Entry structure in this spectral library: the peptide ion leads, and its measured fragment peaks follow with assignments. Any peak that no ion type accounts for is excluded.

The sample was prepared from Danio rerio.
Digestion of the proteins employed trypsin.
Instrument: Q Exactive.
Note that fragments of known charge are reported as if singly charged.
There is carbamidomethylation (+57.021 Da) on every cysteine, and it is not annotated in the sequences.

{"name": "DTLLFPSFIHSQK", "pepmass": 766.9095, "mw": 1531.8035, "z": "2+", "msms": [[101.071, 4, "immonium Q"], [110.071, 10, "immonium H"], [120.081, 14, "immonium F"], [129.102, 8, "y1-H2O"], [130.086, 5, "y1-NH3"], [147.113, 7, "y1"], [185.093, 4, "int(PS)"], [187.144, 3, "int(TL-CO)"], [189.087, 8, "a2"], [199.072, 12, "b2-H2O"], [199.180, 6, "int(LL-CO)"], [215.139, 5, "int(TL)"], [216.098, 3, "int(SQ)"], [217.082, 18, "b2"], [227.175, 9, "int(LL)"], [258.145, 3, "y2-NH3"], [312.155, 69, "b3-H2O"], [330.166, 53, "b3"], [332.160, 4, "int(FPS)"], [353.157, 3, "int(HSQ)"], [362.202, 5, "y3"], [415.256, 2, "a4"], [443.250, 16, "b4"], [481.251, 5, "y4-H2O"], [499.262, 19, "y4"], [582.303, 9, "int(PSFIH)"], [612.344, 3, "y5"], [846.441, 3, "y7"], [943.498, 100, "y8"], [1090.569, 48, "y9"]]}
How sure: confident

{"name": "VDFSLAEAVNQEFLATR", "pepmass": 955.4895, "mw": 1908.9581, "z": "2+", "msms": [[101.071, 10, "immonium Q"], [102.055, 7, "immonium E"], [120.081, 77, "immonium F"], [173.128, 13, "int(SL-CO)"], [175.119, 27, "y1"], [183.113, 5, "int(SL-H2O)"], [185.129, 7, "int(LA)"], [187.108, 7, "a2"], [201.087, 8, "int(AE)"], [201.123, 18, "int(SL)"], [215.103, 18, "b2"], [233.165, 7, "int(FL-CO)"], [235.108, 12, "int(FS)"], [254.150, 7, "int(SLA-H2O)"], [261.160, 10, "int(FL)"], [263.103, 7, "int(DF)"], [272.161, 6, "int(SLA)"], [276.165, 13, "y2"], [330.179, 9, "y3-NH3"], [332.125, 19, "int(DFS-H2O)"], [347.203, 27, "y3"], [350.133, 11, "int(DFS)"], [362.172, 9, "b3"], [419.230, 6, "int(FSLA)"], [431.192, 17, "b4-H2O"], [449.202, 8, "b4"], [460.288, 8, "y4"], [463.218, 8, "int(DFSL)"], [562.286, 8, "b5"], [607.355, 19, "y5"], [736.397, 16, "y6"], [833.402, 11, "b8"], [864.453, 13, "y7"], [978.497, 75, "y8"], [1077.573, 52, "y9"], [1148.601, 74, "y10"], [1277.648, 73, "y11"], [1348.684, 100, "y12"]]}
How sure: confident